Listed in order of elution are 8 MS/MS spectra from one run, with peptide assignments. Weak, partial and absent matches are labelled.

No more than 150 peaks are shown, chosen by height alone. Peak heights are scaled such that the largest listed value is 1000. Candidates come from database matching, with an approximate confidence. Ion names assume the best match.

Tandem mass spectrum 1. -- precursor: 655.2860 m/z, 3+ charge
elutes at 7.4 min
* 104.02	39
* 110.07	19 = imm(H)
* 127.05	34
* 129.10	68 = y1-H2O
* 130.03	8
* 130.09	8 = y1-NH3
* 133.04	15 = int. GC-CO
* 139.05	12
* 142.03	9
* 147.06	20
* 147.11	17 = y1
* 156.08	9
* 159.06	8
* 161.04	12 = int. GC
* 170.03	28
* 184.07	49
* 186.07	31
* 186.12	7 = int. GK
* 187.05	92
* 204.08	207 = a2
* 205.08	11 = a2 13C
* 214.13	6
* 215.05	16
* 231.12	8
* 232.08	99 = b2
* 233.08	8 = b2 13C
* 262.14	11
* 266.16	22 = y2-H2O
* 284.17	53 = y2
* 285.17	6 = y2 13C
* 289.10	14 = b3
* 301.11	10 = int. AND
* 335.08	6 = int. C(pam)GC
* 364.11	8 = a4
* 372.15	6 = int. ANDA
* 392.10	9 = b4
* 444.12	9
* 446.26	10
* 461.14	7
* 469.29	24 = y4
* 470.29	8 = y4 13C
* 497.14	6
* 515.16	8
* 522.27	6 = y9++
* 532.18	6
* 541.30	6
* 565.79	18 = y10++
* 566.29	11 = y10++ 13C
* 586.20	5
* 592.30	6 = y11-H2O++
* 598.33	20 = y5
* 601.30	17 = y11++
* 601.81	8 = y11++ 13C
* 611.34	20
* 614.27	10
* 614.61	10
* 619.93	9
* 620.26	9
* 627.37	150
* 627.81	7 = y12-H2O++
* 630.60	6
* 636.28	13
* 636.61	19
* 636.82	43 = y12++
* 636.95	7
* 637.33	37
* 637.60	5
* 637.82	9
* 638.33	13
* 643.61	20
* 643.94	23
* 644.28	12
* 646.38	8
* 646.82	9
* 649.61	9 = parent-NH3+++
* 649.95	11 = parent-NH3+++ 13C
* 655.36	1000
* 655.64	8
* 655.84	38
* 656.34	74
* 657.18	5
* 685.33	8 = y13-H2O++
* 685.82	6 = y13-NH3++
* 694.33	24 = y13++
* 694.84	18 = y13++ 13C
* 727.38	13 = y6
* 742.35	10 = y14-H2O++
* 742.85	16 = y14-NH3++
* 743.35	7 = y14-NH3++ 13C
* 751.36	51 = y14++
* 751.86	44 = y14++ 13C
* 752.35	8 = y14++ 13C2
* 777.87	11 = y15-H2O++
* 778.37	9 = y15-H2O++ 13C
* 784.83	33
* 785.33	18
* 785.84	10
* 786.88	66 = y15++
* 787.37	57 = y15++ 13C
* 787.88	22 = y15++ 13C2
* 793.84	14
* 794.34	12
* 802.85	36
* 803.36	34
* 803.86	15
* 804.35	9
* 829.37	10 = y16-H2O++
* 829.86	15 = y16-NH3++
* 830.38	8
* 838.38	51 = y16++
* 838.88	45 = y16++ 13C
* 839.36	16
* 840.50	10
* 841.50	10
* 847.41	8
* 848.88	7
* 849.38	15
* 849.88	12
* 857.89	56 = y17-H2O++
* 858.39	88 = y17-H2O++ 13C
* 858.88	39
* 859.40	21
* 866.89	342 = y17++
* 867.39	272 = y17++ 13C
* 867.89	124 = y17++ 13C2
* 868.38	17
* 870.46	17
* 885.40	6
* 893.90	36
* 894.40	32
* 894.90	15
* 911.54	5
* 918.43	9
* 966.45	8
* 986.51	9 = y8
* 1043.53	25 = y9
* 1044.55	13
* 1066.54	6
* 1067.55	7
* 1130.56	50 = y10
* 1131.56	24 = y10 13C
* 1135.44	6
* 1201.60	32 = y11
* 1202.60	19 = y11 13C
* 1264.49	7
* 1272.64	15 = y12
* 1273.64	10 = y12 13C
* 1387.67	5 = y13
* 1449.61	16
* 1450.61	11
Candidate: GC(pam)GCANDAASGKMEEGKHK
Conf.: moderate, 75%

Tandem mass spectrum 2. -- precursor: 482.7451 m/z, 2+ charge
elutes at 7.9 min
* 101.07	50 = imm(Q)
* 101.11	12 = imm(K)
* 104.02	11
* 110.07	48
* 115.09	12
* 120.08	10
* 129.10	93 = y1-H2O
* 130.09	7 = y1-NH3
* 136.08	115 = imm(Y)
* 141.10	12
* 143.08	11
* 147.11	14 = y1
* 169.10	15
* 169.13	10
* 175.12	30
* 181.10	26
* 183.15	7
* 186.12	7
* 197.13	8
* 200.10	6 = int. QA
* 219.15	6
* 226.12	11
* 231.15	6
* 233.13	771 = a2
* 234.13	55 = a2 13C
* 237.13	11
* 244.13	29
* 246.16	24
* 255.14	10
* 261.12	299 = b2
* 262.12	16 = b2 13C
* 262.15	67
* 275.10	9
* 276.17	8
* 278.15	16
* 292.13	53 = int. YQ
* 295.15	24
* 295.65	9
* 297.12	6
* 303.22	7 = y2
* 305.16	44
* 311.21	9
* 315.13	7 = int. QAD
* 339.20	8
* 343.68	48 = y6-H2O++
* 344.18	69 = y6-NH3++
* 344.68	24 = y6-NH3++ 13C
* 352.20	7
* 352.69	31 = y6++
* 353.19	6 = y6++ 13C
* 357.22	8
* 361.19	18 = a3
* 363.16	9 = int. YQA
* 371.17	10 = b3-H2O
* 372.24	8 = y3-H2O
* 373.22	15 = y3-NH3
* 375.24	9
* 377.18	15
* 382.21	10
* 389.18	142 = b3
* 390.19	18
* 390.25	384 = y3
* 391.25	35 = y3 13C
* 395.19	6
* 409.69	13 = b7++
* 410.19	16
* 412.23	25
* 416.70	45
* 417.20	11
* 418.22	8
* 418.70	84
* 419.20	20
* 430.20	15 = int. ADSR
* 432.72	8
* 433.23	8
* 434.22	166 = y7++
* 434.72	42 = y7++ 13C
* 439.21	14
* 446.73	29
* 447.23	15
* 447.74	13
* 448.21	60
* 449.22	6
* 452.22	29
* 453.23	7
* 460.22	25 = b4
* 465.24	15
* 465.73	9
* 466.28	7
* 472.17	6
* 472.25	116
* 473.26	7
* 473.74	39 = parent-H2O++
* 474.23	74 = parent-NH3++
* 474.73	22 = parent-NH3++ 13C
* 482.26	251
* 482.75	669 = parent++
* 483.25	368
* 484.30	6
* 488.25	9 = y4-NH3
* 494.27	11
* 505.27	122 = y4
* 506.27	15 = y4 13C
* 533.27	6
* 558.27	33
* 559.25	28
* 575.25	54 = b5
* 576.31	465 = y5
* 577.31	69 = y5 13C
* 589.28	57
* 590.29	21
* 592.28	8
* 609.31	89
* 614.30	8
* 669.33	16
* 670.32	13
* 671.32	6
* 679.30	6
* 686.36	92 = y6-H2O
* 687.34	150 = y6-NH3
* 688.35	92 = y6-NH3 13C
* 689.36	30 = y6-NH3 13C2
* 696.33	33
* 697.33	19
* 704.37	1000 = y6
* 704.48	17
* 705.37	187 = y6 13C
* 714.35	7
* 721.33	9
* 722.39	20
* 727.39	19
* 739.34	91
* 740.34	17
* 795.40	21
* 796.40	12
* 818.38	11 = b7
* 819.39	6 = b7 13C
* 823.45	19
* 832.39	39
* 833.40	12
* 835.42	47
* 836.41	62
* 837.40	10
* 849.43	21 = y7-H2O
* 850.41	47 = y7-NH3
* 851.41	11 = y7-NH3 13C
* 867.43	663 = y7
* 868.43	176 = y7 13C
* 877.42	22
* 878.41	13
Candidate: PYQADSRK
Conf.: very strong, 99%
Elemental formula: C41H65N13O14
Mass error: -1.8 ppm
Matched intensity: 72%
Bond coverage: 7 of 7
Taxon: Akkermansia muciniphila
Specificity: one end was not made by the enzyme
Stretches of unproven order: none

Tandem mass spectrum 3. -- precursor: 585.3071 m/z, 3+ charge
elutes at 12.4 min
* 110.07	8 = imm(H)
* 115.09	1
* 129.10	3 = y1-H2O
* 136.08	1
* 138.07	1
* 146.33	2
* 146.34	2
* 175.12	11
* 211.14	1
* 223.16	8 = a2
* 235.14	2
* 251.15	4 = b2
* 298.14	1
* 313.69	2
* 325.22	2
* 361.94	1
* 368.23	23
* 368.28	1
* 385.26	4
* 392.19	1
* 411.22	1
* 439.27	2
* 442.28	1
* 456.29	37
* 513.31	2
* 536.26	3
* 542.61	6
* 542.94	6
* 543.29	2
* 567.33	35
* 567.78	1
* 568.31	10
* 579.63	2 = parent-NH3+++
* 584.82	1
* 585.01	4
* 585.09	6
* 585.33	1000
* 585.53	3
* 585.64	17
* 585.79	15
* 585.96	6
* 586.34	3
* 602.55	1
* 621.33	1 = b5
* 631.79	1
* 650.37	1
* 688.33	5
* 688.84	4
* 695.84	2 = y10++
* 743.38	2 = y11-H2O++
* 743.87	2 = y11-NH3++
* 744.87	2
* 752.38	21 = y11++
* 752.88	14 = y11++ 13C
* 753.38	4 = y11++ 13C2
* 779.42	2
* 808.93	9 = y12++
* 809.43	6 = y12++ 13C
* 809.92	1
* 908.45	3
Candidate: HILQEC(pam)REELERK
Conf.: very weak, 35%

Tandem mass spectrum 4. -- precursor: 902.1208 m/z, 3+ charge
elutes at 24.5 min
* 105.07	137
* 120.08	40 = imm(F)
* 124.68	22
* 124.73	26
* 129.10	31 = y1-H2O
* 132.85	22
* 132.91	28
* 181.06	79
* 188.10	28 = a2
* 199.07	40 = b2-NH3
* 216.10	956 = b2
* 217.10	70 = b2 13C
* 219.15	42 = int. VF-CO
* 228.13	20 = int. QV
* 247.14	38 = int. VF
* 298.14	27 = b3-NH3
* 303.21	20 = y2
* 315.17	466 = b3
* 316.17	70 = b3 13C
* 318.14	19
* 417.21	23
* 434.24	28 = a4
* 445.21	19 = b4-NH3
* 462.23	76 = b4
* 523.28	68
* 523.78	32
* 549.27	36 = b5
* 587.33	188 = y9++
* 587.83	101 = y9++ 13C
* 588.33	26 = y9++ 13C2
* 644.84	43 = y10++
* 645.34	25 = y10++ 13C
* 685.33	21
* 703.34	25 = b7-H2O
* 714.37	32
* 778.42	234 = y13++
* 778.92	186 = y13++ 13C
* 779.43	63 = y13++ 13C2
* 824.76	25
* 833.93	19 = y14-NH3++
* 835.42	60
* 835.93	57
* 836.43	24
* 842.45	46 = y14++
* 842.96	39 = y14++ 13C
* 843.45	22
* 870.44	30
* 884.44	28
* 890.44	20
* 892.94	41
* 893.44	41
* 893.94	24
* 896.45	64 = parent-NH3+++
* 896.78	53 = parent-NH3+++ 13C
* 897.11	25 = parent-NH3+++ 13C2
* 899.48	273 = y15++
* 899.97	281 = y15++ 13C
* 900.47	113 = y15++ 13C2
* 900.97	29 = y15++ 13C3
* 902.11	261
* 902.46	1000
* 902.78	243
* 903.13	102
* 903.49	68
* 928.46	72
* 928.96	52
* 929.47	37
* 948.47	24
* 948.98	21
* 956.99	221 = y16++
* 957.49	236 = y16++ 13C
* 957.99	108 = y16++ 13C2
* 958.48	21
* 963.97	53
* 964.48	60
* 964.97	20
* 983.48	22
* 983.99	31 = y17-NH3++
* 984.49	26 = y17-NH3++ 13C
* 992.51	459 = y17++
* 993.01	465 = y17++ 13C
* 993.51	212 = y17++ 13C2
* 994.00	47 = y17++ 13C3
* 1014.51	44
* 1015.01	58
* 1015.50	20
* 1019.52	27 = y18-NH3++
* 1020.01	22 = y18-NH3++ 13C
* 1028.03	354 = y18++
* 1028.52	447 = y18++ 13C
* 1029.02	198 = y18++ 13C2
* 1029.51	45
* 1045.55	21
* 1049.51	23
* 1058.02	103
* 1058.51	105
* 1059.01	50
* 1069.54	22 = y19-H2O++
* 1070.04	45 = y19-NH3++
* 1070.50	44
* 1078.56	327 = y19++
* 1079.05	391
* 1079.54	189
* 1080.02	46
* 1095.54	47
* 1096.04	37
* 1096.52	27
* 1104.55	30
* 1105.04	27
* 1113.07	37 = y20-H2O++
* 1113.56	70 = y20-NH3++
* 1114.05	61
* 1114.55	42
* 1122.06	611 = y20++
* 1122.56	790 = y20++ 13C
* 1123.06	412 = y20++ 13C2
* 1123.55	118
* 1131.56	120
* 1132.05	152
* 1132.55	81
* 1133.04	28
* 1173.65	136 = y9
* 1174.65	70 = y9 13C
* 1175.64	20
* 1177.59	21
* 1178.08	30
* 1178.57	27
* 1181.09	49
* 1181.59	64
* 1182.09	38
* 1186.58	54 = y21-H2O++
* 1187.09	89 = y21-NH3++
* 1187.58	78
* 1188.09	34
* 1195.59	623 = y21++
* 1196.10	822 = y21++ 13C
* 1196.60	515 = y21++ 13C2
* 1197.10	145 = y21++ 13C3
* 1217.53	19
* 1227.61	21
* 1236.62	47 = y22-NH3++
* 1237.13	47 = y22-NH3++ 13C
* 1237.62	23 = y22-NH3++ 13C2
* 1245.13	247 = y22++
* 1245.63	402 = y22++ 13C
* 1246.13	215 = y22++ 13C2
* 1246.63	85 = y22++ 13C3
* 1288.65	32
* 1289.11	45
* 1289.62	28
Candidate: SQVFSTAADNQPAVDIRIC(pam)QGERK
Conf.: moderate, 70%

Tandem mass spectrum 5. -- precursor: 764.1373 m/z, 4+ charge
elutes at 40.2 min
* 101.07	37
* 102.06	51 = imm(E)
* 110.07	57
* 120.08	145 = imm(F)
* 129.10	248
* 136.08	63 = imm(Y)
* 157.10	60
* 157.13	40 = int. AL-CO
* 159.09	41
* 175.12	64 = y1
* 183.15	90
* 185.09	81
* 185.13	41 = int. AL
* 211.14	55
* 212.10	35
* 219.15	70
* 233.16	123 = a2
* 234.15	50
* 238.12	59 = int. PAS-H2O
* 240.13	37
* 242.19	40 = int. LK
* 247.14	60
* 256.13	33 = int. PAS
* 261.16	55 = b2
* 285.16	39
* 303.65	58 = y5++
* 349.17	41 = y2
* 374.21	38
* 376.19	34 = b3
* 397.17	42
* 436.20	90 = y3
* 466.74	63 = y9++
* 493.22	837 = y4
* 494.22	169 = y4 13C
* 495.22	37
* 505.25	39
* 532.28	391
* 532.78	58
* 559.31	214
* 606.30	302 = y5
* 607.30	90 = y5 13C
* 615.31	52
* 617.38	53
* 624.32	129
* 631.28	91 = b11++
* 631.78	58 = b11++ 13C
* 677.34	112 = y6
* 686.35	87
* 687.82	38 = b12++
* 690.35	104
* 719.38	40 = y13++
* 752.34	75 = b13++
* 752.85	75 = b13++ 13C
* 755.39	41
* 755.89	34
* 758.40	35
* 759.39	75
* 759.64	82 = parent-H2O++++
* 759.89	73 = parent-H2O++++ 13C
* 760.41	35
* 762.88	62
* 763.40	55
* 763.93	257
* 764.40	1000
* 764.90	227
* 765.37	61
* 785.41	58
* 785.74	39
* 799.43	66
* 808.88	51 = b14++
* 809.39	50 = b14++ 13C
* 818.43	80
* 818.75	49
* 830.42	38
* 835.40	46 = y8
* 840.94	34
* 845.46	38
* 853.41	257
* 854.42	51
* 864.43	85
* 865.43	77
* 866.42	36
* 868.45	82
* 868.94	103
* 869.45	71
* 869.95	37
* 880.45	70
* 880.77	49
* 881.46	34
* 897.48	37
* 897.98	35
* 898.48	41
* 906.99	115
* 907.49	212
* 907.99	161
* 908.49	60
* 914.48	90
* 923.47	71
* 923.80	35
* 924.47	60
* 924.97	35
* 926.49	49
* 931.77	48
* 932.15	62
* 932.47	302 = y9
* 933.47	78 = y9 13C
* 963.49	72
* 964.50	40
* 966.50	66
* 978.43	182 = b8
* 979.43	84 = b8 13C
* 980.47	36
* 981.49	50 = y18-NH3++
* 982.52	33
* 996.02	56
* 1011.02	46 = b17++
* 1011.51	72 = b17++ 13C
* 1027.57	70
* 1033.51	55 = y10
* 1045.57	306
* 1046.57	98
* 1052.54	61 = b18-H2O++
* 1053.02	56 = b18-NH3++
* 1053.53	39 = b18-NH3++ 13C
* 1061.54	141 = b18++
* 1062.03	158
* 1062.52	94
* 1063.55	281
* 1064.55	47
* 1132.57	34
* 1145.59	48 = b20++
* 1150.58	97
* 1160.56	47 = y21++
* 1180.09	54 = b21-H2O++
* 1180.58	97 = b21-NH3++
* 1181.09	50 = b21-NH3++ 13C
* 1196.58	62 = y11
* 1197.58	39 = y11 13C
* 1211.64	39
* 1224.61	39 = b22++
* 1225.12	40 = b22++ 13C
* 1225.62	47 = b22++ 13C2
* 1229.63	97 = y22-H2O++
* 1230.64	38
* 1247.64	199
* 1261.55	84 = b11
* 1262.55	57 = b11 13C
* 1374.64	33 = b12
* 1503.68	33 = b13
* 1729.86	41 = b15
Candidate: LFDMAREDPGELELLKYTPASALGSC(pam)R
Conf.: strong, 90%
Elemental formula: C133H213N35O43S2
Mass error: +6.6 ppm
Matched intensity: 39%
Bond coverage: 20 of 26
Taxon: Akkermansia muciniphila
Stretches of unproven order: L1-F2, M4-R6, E7-D8, P9-E11

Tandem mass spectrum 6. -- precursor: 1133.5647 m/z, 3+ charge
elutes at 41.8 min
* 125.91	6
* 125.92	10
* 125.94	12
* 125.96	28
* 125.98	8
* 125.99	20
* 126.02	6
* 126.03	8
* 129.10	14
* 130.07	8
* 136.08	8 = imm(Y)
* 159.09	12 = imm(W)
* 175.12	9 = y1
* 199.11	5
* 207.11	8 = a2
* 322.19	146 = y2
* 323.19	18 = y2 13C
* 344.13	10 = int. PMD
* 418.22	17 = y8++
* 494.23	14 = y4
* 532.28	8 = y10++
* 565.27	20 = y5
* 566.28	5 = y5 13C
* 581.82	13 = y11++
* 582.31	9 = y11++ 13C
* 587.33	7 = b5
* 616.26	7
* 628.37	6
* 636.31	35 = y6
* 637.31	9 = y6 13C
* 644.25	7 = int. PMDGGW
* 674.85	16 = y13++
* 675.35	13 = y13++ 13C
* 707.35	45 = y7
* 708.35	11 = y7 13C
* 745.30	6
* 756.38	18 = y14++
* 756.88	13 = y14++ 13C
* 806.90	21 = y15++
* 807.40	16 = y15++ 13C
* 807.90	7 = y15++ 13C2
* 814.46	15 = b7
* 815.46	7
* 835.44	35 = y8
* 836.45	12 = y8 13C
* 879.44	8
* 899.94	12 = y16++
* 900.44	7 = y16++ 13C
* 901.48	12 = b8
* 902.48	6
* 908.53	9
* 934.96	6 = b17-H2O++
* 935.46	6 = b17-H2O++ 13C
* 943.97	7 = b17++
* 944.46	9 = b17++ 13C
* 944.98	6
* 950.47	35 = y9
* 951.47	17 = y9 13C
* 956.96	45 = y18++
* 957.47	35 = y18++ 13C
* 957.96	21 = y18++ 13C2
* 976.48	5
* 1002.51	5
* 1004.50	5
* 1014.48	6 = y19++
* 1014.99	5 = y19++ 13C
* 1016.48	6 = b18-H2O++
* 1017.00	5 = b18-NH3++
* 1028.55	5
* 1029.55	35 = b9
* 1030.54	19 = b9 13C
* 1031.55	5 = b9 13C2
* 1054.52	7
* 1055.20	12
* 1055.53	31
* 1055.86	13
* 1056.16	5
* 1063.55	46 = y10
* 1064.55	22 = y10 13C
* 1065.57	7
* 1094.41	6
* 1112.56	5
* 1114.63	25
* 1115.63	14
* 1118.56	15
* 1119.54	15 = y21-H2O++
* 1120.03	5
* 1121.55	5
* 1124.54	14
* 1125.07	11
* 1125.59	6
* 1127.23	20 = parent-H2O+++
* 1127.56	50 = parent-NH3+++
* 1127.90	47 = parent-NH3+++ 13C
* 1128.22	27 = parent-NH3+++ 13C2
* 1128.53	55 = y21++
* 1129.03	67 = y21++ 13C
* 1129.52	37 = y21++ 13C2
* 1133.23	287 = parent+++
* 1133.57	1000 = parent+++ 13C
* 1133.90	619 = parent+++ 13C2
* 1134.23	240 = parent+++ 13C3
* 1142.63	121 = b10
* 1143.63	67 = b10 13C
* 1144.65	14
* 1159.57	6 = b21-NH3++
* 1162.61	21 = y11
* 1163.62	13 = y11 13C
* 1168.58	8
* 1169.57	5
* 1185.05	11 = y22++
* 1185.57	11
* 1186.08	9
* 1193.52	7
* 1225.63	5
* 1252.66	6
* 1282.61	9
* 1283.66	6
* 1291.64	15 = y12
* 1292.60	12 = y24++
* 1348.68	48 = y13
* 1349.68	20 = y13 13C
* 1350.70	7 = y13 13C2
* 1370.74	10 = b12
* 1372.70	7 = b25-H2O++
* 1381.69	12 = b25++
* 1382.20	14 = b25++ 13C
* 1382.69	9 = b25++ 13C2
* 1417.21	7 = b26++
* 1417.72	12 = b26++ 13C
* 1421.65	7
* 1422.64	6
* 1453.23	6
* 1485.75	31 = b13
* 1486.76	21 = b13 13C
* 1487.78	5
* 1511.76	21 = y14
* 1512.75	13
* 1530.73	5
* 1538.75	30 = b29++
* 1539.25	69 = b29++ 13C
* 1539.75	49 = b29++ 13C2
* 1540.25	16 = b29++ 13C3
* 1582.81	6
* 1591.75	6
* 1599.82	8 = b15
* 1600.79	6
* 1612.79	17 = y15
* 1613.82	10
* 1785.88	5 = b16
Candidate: YAPVRNLSQLPMDGGWTYGEVLDKAAAGDFR isolated at M+1
Conf.: very strong, 99%
Elemental formula: C152H229N41O46S
Matched intensity: 89%
Bond coverage: 22 of 30
Taxon: Akkermansia muciniphila
Stretches of unproven order: Y1-R5, N6-L7, P11-M12, G28-D29

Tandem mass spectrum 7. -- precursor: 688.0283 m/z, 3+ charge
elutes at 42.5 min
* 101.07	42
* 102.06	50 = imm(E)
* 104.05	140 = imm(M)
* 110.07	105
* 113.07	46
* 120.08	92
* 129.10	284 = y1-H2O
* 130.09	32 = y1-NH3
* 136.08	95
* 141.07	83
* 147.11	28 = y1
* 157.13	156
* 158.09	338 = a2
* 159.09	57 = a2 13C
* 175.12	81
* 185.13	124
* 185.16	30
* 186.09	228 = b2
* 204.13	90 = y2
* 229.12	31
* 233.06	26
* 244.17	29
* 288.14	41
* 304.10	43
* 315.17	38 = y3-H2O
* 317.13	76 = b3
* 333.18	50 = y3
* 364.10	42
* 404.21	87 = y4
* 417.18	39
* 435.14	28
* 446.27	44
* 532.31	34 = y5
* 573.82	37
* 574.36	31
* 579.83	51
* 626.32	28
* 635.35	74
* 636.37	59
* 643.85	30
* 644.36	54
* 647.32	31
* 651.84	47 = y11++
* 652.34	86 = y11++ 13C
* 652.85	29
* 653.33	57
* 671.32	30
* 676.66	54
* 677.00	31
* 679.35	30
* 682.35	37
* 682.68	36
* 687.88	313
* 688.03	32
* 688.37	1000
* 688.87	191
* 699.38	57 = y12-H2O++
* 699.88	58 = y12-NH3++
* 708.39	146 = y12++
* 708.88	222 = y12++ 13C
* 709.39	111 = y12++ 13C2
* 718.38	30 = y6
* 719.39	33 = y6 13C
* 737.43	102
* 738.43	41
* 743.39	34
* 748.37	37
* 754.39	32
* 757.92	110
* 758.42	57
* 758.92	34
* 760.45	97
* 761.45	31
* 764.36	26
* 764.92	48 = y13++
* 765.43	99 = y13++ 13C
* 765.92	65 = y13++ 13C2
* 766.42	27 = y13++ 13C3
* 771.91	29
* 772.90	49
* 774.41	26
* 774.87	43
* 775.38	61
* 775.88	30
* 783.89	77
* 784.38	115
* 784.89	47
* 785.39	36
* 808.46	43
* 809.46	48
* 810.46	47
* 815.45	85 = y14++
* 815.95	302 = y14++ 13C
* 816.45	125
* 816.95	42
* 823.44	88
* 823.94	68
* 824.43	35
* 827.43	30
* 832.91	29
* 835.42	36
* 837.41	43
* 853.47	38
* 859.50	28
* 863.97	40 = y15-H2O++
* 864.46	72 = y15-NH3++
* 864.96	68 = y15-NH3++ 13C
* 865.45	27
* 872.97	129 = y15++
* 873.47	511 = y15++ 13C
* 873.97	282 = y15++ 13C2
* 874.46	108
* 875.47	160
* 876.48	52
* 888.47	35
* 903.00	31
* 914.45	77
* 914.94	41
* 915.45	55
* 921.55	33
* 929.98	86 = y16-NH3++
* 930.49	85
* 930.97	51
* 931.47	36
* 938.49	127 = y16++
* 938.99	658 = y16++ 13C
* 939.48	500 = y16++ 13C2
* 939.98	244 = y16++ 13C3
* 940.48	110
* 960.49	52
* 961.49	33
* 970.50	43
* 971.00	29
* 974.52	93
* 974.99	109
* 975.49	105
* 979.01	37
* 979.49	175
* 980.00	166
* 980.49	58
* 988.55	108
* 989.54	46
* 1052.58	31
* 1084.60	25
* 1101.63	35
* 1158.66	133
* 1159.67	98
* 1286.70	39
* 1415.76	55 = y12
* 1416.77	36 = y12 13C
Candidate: NAMDTLIARVEEWKAEGK isolated at M+1
Conf.: strong, 90%
Elemental formula: C89H145N25O29S
Matched intensity: 43%
Bond coverage: 12 of 17
Taxon: Akkermansia muciniphila
Stretches of unproven order: N1-A2, A8-E12

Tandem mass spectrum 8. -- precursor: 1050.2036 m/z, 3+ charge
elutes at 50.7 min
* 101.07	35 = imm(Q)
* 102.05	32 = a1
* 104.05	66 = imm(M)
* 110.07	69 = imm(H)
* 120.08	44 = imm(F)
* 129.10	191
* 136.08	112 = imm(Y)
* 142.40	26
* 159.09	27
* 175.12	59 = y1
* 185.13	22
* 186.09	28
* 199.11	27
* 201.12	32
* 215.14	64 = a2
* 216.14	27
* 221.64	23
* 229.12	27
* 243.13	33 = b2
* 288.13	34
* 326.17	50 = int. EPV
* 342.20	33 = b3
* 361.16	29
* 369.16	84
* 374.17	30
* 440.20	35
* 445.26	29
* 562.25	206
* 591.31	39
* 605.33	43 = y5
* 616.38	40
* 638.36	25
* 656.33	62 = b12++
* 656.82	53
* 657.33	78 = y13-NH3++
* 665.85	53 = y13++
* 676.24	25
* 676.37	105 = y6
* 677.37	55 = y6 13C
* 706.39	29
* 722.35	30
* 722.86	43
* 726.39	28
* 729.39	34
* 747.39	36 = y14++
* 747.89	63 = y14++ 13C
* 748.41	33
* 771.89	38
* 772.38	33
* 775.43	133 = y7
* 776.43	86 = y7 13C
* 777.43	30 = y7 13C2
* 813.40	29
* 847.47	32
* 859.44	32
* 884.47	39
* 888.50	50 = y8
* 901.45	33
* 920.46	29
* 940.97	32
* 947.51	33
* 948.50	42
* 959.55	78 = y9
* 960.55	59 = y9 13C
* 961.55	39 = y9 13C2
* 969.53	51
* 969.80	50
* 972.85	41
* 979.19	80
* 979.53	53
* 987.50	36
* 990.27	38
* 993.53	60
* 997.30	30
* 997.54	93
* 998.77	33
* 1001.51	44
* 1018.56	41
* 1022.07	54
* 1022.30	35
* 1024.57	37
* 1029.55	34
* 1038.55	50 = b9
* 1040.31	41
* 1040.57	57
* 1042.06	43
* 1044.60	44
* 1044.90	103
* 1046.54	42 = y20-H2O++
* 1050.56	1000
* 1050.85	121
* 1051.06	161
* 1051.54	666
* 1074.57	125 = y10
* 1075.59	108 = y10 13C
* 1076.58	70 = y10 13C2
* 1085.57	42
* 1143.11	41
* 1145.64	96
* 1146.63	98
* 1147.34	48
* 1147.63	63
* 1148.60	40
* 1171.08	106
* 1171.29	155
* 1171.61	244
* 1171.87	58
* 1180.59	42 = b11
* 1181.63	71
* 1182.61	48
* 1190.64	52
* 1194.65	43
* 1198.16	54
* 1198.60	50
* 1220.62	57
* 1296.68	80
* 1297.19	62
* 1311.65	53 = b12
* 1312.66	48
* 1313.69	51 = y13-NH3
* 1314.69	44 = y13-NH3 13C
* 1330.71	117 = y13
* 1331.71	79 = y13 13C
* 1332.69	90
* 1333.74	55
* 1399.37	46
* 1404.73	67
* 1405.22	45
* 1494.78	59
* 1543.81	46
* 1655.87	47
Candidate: EIVSEPVHFAAMMVLYGQADAIVAGNMKR isolated at M+1
Conf.: very strong, 99%
Elemental formula: C139H223N37O40S3
Matched intensity: 26%
Bond coverage: 14 of 28
Taxon: Akkermansia muciniphila
Stretches of unproven order: E1-I2, S4-F9, M13-L15, G17-A19, G25-K28

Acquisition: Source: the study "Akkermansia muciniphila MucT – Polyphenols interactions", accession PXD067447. Species sampled: Akkermansia muciniphila ATCC BAA-835. enzyme=trypsin. Recorded with HCD fragmentation (instrument: Orbitrap Exploris 480).